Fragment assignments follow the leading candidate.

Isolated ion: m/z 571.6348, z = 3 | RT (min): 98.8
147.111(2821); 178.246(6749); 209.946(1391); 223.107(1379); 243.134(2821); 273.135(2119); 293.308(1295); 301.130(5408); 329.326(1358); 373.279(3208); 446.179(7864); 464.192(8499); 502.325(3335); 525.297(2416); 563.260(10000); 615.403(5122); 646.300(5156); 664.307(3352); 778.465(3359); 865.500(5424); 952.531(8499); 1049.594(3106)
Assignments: y1 +K 147.111, y3 +LL 373.279, y4 +E 502.325, y5 +L 615.403, y6 +Y 778.465, y7 +S 865.500, y8 +S 952.531, y9 +P 1049.594, y9^2+ 525.297, b2 +HY 301.130, b3 +Y 464.192, b4 +V 563.260, b5 +T 664.307, b3-18 446.179, b5-18 646.300, a2 273.135, int. LE 243.134
Best hit: HYYVTPSSYLELLK
Conf.: very strong, 99%
Molecular formula: C82H121N17O23 | Calculated mass: 1711.8821 Da | From protein: Dynein heavy chain AAA module D4 domain-containing protein (g.50058, A0A1B6FDG7) | Protein positions: 83-96

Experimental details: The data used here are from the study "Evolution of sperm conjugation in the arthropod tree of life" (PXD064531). Sample details: organism: Lepyronia quadrangularis; material: spermatostyles (pooled from several males); extract: SDS-PAGE gel slice, in-gel tryptic digest; fraction: gel slice 1. Protein digestion was performed with trypsin. MS instrument: Orbitrap Fusion Lumos.